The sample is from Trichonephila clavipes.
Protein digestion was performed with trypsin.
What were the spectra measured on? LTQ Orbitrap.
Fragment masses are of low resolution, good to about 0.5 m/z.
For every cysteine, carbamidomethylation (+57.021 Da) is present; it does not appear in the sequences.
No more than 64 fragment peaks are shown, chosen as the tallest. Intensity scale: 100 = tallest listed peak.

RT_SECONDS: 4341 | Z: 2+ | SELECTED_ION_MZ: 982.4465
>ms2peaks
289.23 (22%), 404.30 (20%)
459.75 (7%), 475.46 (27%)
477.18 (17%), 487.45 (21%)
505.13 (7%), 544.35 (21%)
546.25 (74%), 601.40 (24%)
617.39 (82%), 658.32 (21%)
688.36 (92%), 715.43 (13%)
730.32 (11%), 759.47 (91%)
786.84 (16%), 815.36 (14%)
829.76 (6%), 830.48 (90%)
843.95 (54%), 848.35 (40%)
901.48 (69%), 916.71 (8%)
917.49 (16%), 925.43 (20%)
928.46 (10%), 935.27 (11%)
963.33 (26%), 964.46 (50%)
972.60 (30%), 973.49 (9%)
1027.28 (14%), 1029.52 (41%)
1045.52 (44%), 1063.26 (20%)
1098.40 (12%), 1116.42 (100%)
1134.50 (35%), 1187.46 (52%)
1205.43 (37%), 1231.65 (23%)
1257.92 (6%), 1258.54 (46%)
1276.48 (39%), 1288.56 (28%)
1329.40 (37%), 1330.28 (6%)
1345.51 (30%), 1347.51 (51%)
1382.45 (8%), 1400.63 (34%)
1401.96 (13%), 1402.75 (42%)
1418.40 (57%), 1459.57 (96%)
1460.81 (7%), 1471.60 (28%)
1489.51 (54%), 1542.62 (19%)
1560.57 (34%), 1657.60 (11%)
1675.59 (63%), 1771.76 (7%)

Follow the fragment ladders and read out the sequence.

The precursor at m/z 982.4465, charge 2+, has a neutral mass of 1962.878 Da.

y ladder, read from the C-terminal end, beginning with water plus a proton (19.018):
y 289.23: +270.21 = maybe N + R; order not shown
y 404.30: +115.07 = D
y 475.46: +71.16 = A
y 546.25: +70.79 = A
y 617.39: +71.14 = A
y 688.36: +70.97 = A
y 759.47: +71.11 = A
y 830.48: +71.01 = A
y 901.48: +71.00 = A
y 972.60: +71.12 = A
y 1029.52: +56.92 = G
y 1116.42: +86.90 = S
y 1231.65: +115.23 = D
y 1288.56: +56.91 = G
y 1345.51: +56.95 = G
y 1402.75: +57.24 = G
y 1459.57: +56.82 = G
Subtract the last y ion from the whole peptide (MH+): 504.32 = unidentified residues

b series, N-terminal end first, starting from the mass of a proton (1.007):
b 505.13: +504.12 = unidentified residues
b 848.35: +343.22 = unidentified residues
b 935.27: +86.92 = S
b 1063.26: +127.99 = maybe K/Q, or A + G; order not shown
b 1134.50: +71.24 = A
b 1205.43: +70.93 = A
b 1276.48: +71.05 = A
b 1347.51: +71.03 = A
b 1418.40: +70.89 = A
b 1489.51: +71.11 = A
b 1560.57: +71.06 = A
b 1675.59: +115.02 = D
Interval from the last b ion to the full peptide (MH+ less H2O): 270.29 = maybe N + R; order not shown

The steps fix (504.12 Da)GGGGDSGAAAAAAAAD(270.21 Da), where a mass stands for residues that they leave open.

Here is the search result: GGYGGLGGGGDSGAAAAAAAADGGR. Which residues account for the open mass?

Gap 504.12 -> GGYGGL (504.233)
Gap 270.21 -> GGR (270.144)
Peptide mass: 1962.878 Da (calculated).

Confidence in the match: 0.99
Peaks accounted for: y3 289.23, y4 404.30, y5 475.46, y6 546.25, y7 617.39, y8 688.36, y9 759.47, y10 830.48, y11 901.48, y12 972.60, y13 1029.52, y14 1116.42, y15 1231.65, y16 1288.56, y17 1345.51, y18 1402.75, y19 1459.57, y19++ 730.32, y20++ 786.84, y21++ 815.36, y22++ 843.95, y23++ 925.43, b6 505.13, b11 848.35, b12 935.27, b14 1063.26, b15 1134.50, b16 1205.43, b17 1276.48, b18 1347.51, b19 1418.40, b20 1489.51, b21 1560.57, b22 1675.59, y14-H2O 1098.40, b7-H2O 544.35, b8-H2O 601.40, b9-H2O 658.32, b10-H2O 715.43, b12-H2O 917.49, b14-H2O 1045.52, b16-H2O 1187.46, b17-H2O 1258.54, b19-H2O 1400.63, b20-H2O 1471.60, b21-H2O 1542.62, b22-H2O 1657.60, b24-H2O 1771.76, a6 477.18